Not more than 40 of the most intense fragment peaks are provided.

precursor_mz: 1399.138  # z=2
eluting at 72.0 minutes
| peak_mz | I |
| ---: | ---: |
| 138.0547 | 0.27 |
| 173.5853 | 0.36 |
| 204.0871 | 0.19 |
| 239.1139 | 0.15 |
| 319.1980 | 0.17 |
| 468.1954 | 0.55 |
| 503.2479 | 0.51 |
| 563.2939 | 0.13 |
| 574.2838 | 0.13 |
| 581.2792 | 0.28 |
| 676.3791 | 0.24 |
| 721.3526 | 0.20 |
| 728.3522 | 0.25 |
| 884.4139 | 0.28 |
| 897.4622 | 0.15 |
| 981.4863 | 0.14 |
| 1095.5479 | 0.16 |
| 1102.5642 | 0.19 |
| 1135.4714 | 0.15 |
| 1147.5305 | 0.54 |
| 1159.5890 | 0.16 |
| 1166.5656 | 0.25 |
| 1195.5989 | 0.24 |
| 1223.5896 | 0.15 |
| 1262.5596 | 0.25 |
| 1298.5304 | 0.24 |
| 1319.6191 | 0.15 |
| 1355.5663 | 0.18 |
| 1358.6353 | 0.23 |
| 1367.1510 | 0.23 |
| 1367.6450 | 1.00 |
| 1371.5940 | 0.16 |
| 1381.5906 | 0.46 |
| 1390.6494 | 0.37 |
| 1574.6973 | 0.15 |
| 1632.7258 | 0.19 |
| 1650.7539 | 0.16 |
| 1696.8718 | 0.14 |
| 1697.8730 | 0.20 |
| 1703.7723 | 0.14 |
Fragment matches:
b2 239.1139
y3 319.1980
y4 468.1954
b6 563.2939
y5 581.2792
b7 676.3791
y6 728.3522
b10 981.4863
b12-CH4SO 1102.5642
y10 1147.5305
b13-CH4SO 1159.5890
b12 1166.5656
a13 1195.5989
b13 1223.5896
y11 1262.5596
p-CH4SO++ 1367.1510
y14 1574.6973
b17 1650.7539
Best candidate: HTGPGILSM(ox)ANAGPNTN(deam)GSQFFIC(mmts)TAK (prob. 0.90)
Modified residues: oxidation on M9, deamidation on N17 and methylthio (MMTS) blocking on C24 | Cleavages seen: 12 of 26 | Protein's organism: Mus musculus | Measured neutral mass: 2796.261 Da | Residues whose order the peaks leave open: H1-T2, G3-I6, S8-A10, N11-A12, P14-T16, G18-F21, T25-K27

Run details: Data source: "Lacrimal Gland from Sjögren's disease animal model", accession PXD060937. Sample species: Mus musculus. Sample details: material: lacrimal gland; strain: NOR/LtJ (NOD-derived); health: Sjögren's disease model (dry eye); time: 38 weeks of age; extract: urea lysate, S-Trap tryptic digest. The digest was prepared with trypsin. Instrument: Orbitrap Fusion ETD, HCD.